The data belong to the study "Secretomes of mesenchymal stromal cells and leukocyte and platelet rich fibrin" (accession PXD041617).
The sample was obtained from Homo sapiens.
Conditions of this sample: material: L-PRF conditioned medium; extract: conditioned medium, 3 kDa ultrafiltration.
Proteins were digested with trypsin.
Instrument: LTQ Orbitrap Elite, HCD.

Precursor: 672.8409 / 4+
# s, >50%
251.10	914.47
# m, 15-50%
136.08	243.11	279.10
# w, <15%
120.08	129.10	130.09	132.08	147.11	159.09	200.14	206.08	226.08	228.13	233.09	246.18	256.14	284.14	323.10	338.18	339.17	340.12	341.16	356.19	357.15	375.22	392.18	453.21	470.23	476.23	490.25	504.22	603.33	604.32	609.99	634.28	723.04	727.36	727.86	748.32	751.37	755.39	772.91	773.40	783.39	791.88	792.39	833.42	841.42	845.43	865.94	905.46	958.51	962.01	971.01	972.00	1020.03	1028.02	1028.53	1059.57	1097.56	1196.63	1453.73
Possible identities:
#1 DYINQNLPWGYKHTLNQIDEVK (prob. 0.99)
Formula: C122H182N32O37
Precursor error: +0.0 ppm
Bond coverage: 16 of 21
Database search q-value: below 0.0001
Species: Homo sapiens
Stretches of unproven order: D1-Y2, N4-Q5, G10-K12, N16-Q17
Peaks accounted for:
129.10	y1-H2O
130.09	y1-NH3
136.08	Y immonium
147.11	y1
159.09	W immonium
200.14	internal IN-CO
228.13	internal IN
243.11	internal NQ
246.18	y2
251.10	a2
256.14	internal PW-CO
279.10	b2
284.14	internal PW
341.16	internal PWG
356.19	internal INQ
357.15	internal NQN
375.22	y3
392.18	b3
470.23	internal INQN
490.25	y4
504.22	internal PWGY
603.33	y5
609.99	y15+++
634.28	b5
748.32	b6
772.91	y13++
773.40	y13++ iso1
845.43	y7
865.94	y14++
905.46	y15-H2O++
914.47	y15++
958.51	y8
962.01	y16-H2O++
971.01	y16++
1028.02	y17++
1028.53	y17++ iso1
1059.57	y9
1196.63	y10